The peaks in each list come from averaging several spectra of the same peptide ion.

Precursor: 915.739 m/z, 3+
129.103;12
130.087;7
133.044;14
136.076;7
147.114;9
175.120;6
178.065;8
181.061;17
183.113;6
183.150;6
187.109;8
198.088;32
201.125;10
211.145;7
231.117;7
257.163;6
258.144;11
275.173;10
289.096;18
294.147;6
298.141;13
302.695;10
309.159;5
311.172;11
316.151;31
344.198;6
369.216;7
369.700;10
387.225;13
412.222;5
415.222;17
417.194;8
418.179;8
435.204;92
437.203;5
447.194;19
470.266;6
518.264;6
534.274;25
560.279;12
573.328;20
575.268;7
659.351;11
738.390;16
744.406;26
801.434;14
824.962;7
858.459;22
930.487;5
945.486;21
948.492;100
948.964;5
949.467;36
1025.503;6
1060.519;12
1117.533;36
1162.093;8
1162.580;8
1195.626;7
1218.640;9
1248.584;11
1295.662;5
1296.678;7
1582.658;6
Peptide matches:
1) VTDVM[+15.9949]ICAGASGVSSCMGDSGGPLVC[+57.0215]QK | moderate, 65%
2) VTDVMICAGASGVSSCM[+15.9949]GDSGGPLVC[+57.0215]QK | very weak, 35%
The fragments leave the site open.
Fragment annotation for the first candidate:
ion	m/z
y3	435.204
y11	1117.533
b3	316.151
y6	744.406
y4	534.274
y8	858.459
y9	945.486
internal C[+57.0215]Q	289.096
b4	415.222
y7	801.434
imm. C(cam)	133.044
b3-H2O	298.141
a4	387.225
y1-H2O	129.103
y10	1060.519
y12	1248.584
y2-NH3	258.144
y2	275.173
b2	201.125
y1	147.114
y3-NH3	418.179
internal VS	187.109
y3-H2O	417.194
internal PL	211.145
y1-NH3	130.087
internal PL-CO	183.150
b2-H2O	183.113
y2-H2O	257.163

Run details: The sample under study is from Escherichia coli. MS2 fragmentation method: HCD.